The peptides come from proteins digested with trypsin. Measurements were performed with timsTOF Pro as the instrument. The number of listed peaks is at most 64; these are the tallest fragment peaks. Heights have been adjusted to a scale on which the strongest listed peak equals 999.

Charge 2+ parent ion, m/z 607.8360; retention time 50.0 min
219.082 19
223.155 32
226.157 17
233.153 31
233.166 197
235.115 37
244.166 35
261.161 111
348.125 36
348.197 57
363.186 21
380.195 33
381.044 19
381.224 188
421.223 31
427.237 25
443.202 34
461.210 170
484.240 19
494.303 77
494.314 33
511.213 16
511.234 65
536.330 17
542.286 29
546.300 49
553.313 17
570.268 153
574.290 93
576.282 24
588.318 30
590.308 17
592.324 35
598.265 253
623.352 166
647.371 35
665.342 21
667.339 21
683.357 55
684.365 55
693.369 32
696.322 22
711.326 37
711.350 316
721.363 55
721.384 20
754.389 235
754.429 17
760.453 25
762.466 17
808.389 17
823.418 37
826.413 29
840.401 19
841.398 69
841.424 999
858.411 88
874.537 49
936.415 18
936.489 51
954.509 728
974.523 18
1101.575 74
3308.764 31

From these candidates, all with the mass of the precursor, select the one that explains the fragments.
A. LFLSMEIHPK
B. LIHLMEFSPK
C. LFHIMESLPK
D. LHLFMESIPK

Answer: A
The b and y ion matches total 12 for A, 2 for B, 5 for C and 3 for D.

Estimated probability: 0.99
Marked peaks: y2 at 244.166, y3 at 381.224, y4 at 494.303, y5 at 623.352, y6 at 754.389, y7 at 841.424, y7++ at 421.223, y8 at 954.509, y9 at 1101.575, b2 at 261.161, b5 at 592.324, b6 at 721.363, y2-H2O at 226.157, y7-H2O at 823.418, y8-H2O at 936.489, y9-H2O++ at 542.286, a2 at 233.166, a6 at 693.369, internal SM at 219.082, internal SME at 348.125, internal EIH at 380.195, internal LSME at 461.210, internal MEIH at 511.234